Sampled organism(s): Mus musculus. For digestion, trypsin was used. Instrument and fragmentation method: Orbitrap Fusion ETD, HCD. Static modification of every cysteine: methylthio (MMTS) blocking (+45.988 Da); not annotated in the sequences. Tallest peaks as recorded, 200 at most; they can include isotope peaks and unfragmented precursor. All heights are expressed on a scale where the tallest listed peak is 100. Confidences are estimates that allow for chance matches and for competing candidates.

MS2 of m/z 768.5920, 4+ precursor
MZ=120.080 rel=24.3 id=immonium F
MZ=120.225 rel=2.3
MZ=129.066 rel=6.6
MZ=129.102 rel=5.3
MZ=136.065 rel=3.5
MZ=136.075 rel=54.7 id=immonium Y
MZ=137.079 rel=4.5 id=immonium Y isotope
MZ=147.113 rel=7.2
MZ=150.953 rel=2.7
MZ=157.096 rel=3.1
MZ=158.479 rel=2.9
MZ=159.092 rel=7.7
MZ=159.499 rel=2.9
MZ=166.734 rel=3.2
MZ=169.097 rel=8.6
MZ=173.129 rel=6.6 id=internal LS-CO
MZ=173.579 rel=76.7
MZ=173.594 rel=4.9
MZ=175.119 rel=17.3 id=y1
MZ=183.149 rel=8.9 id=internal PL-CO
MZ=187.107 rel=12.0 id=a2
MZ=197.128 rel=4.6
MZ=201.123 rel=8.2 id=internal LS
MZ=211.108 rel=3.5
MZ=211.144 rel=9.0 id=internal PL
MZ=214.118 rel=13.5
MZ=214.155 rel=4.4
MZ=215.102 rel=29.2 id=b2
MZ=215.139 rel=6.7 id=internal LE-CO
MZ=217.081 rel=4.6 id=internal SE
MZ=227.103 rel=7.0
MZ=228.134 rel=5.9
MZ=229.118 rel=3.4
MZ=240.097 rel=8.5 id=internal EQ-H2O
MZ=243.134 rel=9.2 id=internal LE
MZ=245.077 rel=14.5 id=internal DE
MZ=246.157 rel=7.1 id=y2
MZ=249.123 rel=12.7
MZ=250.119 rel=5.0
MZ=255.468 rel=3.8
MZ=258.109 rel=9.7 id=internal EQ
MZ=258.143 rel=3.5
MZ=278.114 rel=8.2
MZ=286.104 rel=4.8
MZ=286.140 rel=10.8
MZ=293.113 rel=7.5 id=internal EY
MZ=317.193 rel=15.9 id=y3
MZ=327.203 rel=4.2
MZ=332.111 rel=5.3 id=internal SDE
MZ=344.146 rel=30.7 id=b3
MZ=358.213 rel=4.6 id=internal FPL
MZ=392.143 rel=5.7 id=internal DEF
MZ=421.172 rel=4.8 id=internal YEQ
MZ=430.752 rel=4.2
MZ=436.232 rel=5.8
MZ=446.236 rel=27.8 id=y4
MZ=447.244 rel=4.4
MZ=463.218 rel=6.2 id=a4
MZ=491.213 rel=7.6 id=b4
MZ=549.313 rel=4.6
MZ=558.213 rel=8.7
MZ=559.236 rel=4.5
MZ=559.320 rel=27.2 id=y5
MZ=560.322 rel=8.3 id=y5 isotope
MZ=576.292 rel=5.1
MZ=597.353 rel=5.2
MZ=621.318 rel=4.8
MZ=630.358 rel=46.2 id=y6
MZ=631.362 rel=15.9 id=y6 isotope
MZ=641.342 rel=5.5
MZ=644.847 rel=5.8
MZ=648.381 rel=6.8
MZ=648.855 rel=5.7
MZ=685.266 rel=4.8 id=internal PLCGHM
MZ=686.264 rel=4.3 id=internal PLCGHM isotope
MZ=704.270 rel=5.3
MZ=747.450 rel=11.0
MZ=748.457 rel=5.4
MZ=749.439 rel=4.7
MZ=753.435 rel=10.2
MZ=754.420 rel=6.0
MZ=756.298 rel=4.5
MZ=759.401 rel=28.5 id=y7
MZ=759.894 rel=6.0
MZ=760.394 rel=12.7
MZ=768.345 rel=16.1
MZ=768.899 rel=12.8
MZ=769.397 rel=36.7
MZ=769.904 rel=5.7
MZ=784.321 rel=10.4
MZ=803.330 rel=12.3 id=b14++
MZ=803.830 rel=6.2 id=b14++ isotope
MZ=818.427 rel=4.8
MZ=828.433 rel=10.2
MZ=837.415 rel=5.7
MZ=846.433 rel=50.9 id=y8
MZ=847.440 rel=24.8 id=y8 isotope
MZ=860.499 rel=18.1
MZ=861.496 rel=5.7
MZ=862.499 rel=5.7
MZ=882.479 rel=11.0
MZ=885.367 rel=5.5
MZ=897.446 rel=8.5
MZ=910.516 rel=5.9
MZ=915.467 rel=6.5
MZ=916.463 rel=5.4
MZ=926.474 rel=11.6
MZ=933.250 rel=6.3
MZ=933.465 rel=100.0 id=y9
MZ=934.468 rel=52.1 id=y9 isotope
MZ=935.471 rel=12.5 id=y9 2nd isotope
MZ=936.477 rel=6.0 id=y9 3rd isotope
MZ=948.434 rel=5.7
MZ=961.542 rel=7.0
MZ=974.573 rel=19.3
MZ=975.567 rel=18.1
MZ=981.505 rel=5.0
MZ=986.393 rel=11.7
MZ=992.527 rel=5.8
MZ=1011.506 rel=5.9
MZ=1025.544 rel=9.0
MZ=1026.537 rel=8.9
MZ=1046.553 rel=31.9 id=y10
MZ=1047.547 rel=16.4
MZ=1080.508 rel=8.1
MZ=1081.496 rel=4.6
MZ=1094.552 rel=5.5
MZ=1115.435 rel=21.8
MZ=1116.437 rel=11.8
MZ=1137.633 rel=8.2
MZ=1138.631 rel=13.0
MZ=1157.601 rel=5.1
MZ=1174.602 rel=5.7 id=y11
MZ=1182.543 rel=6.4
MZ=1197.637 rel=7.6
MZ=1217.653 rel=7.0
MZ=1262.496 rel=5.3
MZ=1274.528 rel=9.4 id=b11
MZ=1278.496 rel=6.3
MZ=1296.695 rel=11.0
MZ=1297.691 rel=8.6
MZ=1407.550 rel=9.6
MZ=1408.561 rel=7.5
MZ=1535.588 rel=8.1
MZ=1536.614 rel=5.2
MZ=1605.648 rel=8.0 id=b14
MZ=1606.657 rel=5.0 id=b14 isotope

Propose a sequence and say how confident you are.
#1 VDEFPLCGHMVSDEYEQLSSEALEAAR - 99%

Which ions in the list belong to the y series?
y1, y2, y3, y4, y5, y6, y7, y8, y9, y10 and y11.

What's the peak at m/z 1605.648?
The peak at m/z 1605.648 is assigned to b14, which represents the first 14 residues (VDEFPLCGHMVSDE), charge 1+.